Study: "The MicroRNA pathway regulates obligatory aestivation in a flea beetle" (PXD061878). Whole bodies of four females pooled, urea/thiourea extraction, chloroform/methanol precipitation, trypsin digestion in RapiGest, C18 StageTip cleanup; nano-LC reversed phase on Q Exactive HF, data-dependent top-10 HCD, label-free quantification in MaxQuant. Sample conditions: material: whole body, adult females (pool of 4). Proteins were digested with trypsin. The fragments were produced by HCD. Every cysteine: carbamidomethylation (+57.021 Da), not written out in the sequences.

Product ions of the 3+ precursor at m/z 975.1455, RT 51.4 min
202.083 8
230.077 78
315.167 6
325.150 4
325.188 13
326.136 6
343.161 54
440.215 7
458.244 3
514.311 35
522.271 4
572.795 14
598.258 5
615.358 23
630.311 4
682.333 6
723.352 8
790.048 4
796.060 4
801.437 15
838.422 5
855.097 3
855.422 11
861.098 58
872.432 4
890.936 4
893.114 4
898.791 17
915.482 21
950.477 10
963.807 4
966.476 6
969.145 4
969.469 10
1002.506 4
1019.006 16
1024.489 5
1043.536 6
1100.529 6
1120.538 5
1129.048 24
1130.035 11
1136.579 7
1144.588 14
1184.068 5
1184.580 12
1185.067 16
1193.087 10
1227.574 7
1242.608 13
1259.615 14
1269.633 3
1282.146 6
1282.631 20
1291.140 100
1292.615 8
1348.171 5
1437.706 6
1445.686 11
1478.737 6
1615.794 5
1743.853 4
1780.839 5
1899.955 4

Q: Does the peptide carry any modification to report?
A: No modifications to list.

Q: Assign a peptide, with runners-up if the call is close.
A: NDLPVQGYHGVQGLWDTQNWTPNKR, confident, 99%

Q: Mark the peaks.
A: 1291.14 = y22^2 | 230.08 = b2 | 861.10 = y22^3 | 343.16 = b3 | 514.31 = y4 | 1129.05 = y19^2 | 615.36 = y5 | 915.48 = y7 | 1282.63 = y22-17^2 | 898.79 = y23^3 | 1019.01 = y17^2 | 801.44 = y6 | 1259.62 = y10 | 572.80 = y9^2 | 1144.59 = y9 | 325.19 = int. PVQ | 1242.61 = y21^2 | 1184.58 = y20-17^2 | 1445.69 = y11 | 950.48 = y16^2 | 969.47 = precursor-17^3 | 1193.09 = y20^2 | 723.35 = y11^2 | 202.08 = a2 | 440.22 = b4 | 315.17 = a3 | 326.14 = b3-17 | 1478.74 = b14 | 1043.54 = y8 | 1100.53 = y18^2 | 1282.15 = y22-18^2 | 682.33 = int. PVQGYH | 1184.07 = y20-18^2 | 1024.49 = b9 | 1615.79 = y13 | 1120.54 = y19-17^2 | 630.31 = y10^2 | 522.27 = y8^2 | 969.15 = precursor-18^3 | 1899.96 = y16 | 325.15 = b3-18 | 1743.85 = y14 | 872.43 = y14^2 | 458.24 = y7^2